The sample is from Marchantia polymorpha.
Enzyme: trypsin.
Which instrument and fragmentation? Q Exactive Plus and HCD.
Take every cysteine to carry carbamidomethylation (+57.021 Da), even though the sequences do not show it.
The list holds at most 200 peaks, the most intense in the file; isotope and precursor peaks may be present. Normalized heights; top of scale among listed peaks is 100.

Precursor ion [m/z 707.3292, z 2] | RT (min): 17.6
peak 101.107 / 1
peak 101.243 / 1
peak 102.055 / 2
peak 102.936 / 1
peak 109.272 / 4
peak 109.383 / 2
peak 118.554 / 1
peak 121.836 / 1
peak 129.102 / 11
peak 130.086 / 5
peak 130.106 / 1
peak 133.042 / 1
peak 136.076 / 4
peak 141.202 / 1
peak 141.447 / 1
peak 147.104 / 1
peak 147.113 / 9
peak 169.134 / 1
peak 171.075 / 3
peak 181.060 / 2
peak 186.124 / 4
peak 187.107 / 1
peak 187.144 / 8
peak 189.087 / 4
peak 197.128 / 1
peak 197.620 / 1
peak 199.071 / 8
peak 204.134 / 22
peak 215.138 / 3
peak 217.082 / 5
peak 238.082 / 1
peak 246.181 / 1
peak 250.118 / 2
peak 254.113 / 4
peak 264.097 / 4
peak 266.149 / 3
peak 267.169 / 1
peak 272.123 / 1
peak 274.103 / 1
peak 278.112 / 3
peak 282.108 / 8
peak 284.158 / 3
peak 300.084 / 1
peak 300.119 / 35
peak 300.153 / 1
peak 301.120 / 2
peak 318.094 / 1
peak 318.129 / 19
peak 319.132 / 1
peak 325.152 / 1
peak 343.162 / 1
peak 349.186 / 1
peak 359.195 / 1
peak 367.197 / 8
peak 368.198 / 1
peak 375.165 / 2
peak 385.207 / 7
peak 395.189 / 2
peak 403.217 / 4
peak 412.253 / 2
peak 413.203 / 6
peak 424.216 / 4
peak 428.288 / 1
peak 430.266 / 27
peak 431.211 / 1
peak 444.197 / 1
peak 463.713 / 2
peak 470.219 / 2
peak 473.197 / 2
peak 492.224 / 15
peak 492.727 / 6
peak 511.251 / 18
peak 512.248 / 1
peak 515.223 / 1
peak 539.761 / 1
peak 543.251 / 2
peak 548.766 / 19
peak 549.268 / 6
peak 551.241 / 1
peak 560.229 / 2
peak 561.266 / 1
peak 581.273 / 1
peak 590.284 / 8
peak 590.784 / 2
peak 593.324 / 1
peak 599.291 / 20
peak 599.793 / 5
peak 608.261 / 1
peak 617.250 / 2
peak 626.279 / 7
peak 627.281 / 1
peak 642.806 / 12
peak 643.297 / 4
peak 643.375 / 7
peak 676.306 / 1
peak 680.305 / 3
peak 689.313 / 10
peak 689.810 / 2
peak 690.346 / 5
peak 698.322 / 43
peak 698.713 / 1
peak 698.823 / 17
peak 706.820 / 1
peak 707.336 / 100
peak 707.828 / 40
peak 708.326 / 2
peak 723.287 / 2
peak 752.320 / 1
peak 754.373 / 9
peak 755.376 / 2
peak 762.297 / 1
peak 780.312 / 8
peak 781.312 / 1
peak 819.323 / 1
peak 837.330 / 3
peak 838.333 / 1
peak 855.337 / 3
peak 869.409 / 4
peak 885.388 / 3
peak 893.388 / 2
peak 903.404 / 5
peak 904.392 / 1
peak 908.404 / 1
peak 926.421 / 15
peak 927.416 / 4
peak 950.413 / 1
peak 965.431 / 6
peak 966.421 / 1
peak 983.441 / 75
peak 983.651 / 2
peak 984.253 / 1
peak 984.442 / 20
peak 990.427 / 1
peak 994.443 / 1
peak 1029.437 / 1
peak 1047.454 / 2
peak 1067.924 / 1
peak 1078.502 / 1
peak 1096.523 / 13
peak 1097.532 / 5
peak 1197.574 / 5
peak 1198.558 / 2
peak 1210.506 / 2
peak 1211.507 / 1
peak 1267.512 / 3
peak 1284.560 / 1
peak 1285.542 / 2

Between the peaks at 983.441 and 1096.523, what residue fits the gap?
Here the gap is 113.082, a match for leucine or isoleucine (L/I) with its residue mass of 113.084.

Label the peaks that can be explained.
y1 +K 147.113 | y2 +G 204.134 | y3 +Y 367.197 | y4 +G 424.216 | y5 +S 511.251 | y6 +D 626.279 | y7 +K 754.373 | y9 +GD 926.421 | y9++ 463.713 | y10 +G 983.441 | y10++ 492.224 | y11 +I 1096.523 | y11++ 548.766 | y12 +T 1197.574 | y12++ 599.291 | y13++ +S 642.806 | b2 +ES 217.082 | b3 +T 318.129 | b4 +I 431.211 | b9 903.404 | b10 +S 990.427 | b11 +G 1047.454 | y1-H2O 129.102 | y1-NH3 130.086 | y2-H2O 186.124 | y2-NH3 187.107 | y3-H2O 349.186 | y6-H2O 608.261 | y9-H2O 908.404 | y10-H2O 965.431 | y10-NH3 966.421 | y11-H2O++ 539.761 | y12-H2O++ 590.284 | b2-H2O 199.071 | b3-H2O 300.119 | b4-H2O 413.203 | b5-H2O 470.219 | b9-H2O 885.388 | b11-H2O++ 515.223 | a1 102.055 | a2 189.087 | a4 403.217 | parent-H2O++ 698.322 | internal TI-CO 187.144 | internal TI-H2O 197.128 | internal TI 215.138 | internal GYG 278.112 | internal IGGD 343.162 | internal STIG 359.195 | Imm-K 101.107 | Imm-Y 136.076 | y1-H2O isotope 130.106 | b3-H2O isotope 301.120 | b3 isotope 319.132 | y3 isotope 368.198 | y10++ isotope 492.727 | y11++ isotope 549.268 | y12-H2O++ isotope 590.784 | y12++ isotope 599.793 | y6 isotope 627.281 | parent-H2O++ isotope 698.823 | y7 isotope 755.376 | y10 isotope 984.442 | y11 isotope 1097.532

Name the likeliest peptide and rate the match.
ESTIGGDKDSGYGK, 99%

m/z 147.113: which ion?
At m/z 147.113 the ion is y1, which denotes the last residue (K), charge 1+.

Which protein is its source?
protein-serine/threonine phosphatase (Mp_4g00910, A0AAF6B506), residues 13 to 26; number of other genes with the same peptide: 1.

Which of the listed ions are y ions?
y1, y2, y3, y4, y5, y6, y7, y9, y10, y11, y12 and y13.